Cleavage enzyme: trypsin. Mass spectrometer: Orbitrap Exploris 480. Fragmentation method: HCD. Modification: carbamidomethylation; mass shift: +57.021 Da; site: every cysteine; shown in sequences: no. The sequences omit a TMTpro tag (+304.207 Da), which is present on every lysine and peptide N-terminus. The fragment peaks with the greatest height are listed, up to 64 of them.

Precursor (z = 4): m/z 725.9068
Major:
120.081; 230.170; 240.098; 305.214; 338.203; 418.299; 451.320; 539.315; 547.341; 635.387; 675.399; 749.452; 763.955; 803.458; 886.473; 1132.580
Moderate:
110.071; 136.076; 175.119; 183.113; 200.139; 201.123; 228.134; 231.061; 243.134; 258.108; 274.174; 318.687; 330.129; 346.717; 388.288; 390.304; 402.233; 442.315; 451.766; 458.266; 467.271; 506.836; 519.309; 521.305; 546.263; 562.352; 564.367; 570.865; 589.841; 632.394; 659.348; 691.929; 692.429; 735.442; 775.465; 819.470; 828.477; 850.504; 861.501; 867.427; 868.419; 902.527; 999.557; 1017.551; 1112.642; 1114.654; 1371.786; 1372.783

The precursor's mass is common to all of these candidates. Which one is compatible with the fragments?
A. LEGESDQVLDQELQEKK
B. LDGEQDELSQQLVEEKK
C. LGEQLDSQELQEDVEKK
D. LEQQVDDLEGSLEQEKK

D (LEQQVDDLEGSLEQEKK). Per candidate, the matched b and y ions number 7 for A, 4 for B, 4 for C and 16 for D.

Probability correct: 99%
Identified fragments:
m/z 547.341: b2
m/z 418.299: b1
m/z 675.399: b3
m/z 803.458: b4
m/z 451.320: y1
m/z 1132.580: b7
m/z 763.955: y8^2+
m/z 305.214: whole tag
m/z 240.098: int EQ-18
m/z 635.387: y5^2+
m/z 506.836: y3^2+
m/z 442.315: y2^2+
m/z 570.865: y4^2+
m/z 330.129: int VDD
m/z 201.123: int SL
m/z 828.477: y9^2+
m/z 902.527: b5
m/z 562.352: y4-17^2+
m/z 258.108: int EQ
m/z 390.304: a1
m/z 228.134: int QV
m/z 243.134: int LE
m/z 183.113: int SL-18
m/z 1017.551: b6
m/z 231.061: int DD
m/z 775.465: a4
m/z 200.139: int QV-28
m/z 819.470: y9-18^2+
m/z 735.442: y7^2+
m/z 691.929: y6^2+